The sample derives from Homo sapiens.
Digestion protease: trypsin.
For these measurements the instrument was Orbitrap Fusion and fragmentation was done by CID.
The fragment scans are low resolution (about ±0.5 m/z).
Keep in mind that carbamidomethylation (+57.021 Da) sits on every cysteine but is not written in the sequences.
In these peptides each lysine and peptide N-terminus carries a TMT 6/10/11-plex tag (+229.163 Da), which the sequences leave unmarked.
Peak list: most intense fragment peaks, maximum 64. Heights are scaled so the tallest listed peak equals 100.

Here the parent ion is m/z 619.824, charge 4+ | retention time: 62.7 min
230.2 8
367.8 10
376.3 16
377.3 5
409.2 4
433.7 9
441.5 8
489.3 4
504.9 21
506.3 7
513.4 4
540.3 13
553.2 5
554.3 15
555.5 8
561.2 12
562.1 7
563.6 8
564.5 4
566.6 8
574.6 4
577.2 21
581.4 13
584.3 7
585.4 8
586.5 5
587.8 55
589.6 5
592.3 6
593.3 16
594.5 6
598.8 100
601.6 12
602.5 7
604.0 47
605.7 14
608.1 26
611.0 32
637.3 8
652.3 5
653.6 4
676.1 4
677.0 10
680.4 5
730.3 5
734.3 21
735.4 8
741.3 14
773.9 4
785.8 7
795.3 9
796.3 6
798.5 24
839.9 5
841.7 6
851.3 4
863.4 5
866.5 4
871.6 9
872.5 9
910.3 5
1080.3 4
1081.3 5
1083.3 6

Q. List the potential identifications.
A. FGFVDAQKEDM[Oxidation]PPEHVR
Certainty: 0.99

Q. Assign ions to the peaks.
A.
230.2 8 unknown
367.8 10 y6++
376.3 16 unknown
377.3 5 unknown
409.2 4 unknown
433.7 9 unknown
441.5 8 y7++
489.3 4 unknown
504.9 21 unknown
506.3 7 unknown
513.4 4 unknown
540.3 13 y4
553.2 5 a3
554.3 15 y9-H2O++
555.5 8 unknown
561.2 12 unknown
562.1 7 unknown
563.6 8 unknown
564.5 4 unknown
566.6 8 unknown
574.6 4 unknown
577.2 21 unknown
581.4 13 b3
584.3 7 unknown
585.4 8 unknown
586.5 5 unknown
587.8 55 unknown
589.6 5 unknown
592.3 6 unknown
593.3 16 unknown
594.5 6 unknown
598.8 100 unknown
601.6 12 unknown
602.5 7 unknown
604.0 47 unknown
605.7 14 unknown
608.1 26 unknown
611.0 32 unknown
637.3 8 y5
652.3 5 unknown
653.6 4 unknown
676.1 4 unknown
677.0 10 unknown
680.4 5 b4
730.3 5 unknown
734.3 21 y6
735.4 8 y6 iso1
741.3 14 b9++
773.9 4 unknown
785.8 7 unknown
795.3 9 b5
796.3 6 unknown
798.5 24 b10++
839.9 5 unknown
841.7 6 unknown
851.3 4 unknown
863.4 5 unknown
866.5 4 b6
871.6 9 unknown
872.5 9 unknown
910.3 5 unknown
1080.3 4 unknown
1081.3 5 unknown
1083.3 6 unknown

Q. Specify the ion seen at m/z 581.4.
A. m/z 581.4 is labelled b3, which refers to the first 3 residues (FGF), charge 1+.

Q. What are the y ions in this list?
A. y4, y5, y6 and y7.

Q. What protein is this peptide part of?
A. Pre-mRNA-processing-splicing factor 8 (PRPF8, Q6P2Q9), residues 51 to 67.

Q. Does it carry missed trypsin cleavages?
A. Missed cleavage count: 1; located after K8.